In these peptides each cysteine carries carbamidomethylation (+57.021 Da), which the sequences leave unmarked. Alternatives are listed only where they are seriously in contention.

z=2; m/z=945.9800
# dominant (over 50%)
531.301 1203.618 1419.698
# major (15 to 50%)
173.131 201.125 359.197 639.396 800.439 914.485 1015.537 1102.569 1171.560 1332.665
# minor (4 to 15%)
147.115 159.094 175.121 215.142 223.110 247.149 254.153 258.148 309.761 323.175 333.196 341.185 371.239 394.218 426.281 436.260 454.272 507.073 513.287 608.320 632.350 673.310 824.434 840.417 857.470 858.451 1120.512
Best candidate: TVGTLSETSTGGPATPTWK (high, 99%)
Mods: none
Molecular formula: C82H131N21O30
Species: Homo sapiens
Neutral mass: 1889.945 Da
Residues whose order the peaks leave open: T1-V2, P13-A14, P16-T17
Annotated peaks: 147.115 y(1)+, 333.196 y(2)+, 531.301 y(4)+, 632.350 y(5)+, 800.439 y(7)+, 857.470 y(8)+, 914.485 y(9)+, 1015.537 y(10)+, 1102.569 y(11)+, 1203.618 y(12)+, 1332.665 y(13)+, 1419.698 y(14)+, 201.125 b(2)+, 258.148 b(3)+, 359.197 b(4)+, 513.287 y(4)-H2O+, 341.185 b(4)-H2O+, 454.272 b(5)-H2O+, 173.131 a(2)+, 215.142 int. TL, 159.094 Imm-W

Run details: The sample was sourced from Homo sapiens. Tandem mass spectra were obtained by HCD.